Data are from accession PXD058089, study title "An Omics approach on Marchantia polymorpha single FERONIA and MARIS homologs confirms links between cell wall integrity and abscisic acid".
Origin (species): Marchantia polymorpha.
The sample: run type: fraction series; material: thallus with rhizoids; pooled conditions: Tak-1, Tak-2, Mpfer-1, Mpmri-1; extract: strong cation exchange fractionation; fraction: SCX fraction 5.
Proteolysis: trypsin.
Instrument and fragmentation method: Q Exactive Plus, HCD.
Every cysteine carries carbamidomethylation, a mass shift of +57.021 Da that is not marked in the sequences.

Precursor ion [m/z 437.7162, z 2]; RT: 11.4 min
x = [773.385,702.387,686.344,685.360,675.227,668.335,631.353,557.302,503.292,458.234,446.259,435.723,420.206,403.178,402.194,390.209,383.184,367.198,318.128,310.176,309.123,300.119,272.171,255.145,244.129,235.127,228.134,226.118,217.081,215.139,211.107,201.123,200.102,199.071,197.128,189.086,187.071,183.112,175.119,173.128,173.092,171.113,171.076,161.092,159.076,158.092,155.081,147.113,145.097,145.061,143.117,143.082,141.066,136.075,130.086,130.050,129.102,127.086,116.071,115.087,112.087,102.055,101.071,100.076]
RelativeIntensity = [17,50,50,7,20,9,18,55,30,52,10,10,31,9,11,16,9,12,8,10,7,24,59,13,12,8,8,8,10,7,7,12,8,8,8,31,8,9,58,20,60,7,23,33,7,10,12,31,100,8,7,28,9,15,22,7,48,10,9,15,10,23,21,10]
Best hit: TSEVGEPR
Estimated confidence: firm
Theoretical neutral mass: 873.4192 Da | Error: -1.6 ppm | Backbone bonds with an ion: 5 of 7 | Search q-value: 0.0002
Annotation:
ion	m/z
y2	272.17
y1	175.12
y5	557.30
y4	458.23
y6	686.34
a2	161.09
b2	189.09
b3-H2O	300.12
b2-H2O	171.08
Imm-E	102.06
y2-NH3	255.15
y1-NH3	158.09
Imm-R-NH3	112.09
y6-H2O	668.34
b3	318.13